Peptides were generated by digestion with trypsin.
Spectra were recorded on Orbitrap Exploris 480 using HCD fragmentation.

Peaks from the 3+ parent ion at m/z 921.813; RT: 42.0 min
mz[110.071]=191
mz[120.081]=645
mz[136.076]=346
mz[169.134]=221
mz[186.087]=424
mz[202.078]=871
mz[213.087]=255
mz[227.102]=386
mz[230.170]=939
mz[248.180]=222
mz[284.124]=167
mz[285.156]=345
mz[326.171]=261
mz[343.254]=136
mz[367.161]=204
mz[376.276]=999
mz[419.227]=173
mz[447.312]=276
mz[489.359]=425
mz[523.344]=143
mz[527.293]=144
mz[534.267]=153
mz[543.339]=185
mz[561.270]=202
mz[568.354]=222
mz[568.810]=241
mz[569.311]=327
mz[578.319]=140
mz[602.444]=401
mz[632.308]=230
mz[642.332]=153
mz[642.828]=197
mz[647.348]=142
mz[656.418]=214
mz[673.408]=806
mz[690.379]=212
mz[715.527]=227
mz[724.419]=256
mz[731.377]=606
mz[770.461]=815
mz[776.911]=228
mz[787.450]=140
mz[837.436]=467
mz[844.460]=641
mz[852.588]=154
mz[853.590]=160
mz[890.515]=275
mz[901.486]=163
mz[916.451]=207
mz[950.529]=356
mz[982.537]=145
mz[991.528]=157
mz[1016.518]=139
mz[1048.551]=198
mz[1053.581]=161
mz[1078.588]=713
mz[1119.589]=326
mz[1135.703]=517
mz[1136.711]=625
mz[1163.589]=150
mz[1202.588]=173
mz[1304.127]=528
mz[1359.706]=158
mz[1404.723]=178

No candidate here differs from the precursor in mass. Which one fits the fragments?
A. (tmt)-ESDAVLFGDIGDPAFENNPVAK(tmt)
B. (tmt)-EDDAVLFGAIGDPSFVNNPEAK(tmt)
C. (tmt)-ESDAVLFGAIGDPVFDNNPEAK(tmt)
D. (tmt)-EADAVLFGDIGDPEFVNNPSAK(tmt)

Select C ((tmt)-ESDAVLFGAIGDPVFDNNPEAK(tmt)).

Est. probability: 99%
Assignments:
m/z 376.276: y1
m/z 230.170: tag ion
m/z 673.408: y4
m/z 120.081: F immonium
m/z 844.460: b6
m/z 731.377: b5
m/z 1119.589: b9
m/z 447.312: y2
m/z 632.308: b4
m/z 561.270: b3
m/z 1048.551: b8
m/z 1404.723: b12
m/z 901.486: y6
m/z 1359.706: y10
m/z 991.528: b7
m/z 1163.589: y8
m/z 787.450: y5
m/z 1016.518: y7